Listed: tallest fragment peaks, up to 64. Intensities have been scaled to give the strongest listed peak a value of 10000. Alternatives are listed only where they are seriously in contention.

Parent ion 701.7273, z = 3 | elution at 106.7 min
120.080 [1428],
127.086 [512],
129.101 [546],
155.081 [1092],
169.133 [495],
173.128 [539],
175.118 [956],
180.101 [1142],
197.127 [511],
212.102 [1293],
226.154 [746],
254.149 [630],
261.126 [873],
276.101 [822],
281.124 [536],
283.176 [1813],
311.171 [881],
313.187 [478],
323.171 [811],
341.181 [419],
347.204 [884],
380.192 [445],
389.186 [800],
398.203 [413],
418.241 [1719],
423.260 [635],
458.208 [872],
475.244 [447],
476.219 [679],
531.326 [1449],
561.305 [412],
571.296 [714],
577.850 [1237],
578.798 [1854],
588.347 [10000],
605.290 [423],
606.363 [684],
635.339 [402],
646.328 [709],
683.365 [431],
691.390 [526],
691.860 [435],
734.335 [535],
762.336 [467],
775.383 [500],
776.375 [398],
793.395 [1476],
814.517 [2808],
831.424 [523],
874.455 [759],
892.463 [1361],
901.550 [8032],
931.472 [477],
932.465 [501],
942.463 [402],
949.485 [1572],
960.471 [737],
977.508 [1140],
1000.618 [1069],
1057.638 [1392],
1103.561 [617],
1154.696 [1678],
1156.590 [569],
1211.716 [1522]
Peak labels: 175.12 y1 | 347.20 y3 | 418.24 y4 | 531.33 y5 | 588.35 y6 | 814.52 y8 | 901.55 y9 | 1000.62 y10 | 1057.64 y11 | 1154.70 y12 | 577.85 y12^2 | 1211.72 y13 | 606.36 y13^2 | 261.13 b2 | 389.19 b3 | 476.22 b4 | 646.33 b6 | 793.40 b7 | 892.46 b8 | 949.49 b9 | 1103.56 b11 | 197.13 b2-CH4SO | 458.21 b4-H2O | 571.30 b5-H2O | 775.38 b7-H2O | 776.38 b7-NH3 | 874.46 b8-H2O | 931.47 b9-H2O | 932.47 b9-NH3 | 127.09 internal-GP-CO | 155.08 internal-GP | 212.10 internal-GPG | 254.15 internal-VGP | 276.10 internal-M[+15.9949]Q | 311.17 internal-VGPG | 341.18 internal-PGVS | 120.08 imm. F
Rank 1: IM[+15.9949]QSIGFVGPGVSLIGLATAR
Estimated probability: 99%
PTMs: oxidation on M2 | Calculated monoisotopic mass: 2102.1558 Da | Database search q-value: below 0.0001 | Protein match: Anion transporter 4 (KIW84_021909, A0A9D4Y936) | Protein positions: 392-412 | Measured neutral mass: 2102.160 Da | Order taken from the database: I1-M2, I5-G6, T19-A20

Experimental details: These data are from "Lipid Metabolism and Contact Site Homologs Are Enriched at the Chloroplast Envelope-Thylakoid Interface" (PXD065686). Sample species: Lathyrus oleraceus. The study asks how lipids move from the chloroplast envelope to the thylakoid membrane, testing for direct membrane contacts. Pea chloroplast membranes were split into inner envelope and thylakoid fractions and then separated on continuous sucrose gradients. Serial gradient fractions were profiled by proteomics to find proteins enriched in an intermediate-density membrane population. Conditions of this sample: material: chloroplast membrane fraction; extract: sucrose gradient membrane fraction, in-gel tryptic digest. Cleaved with trypsin. Mass spectrometer used: Orbitrap Eclipse.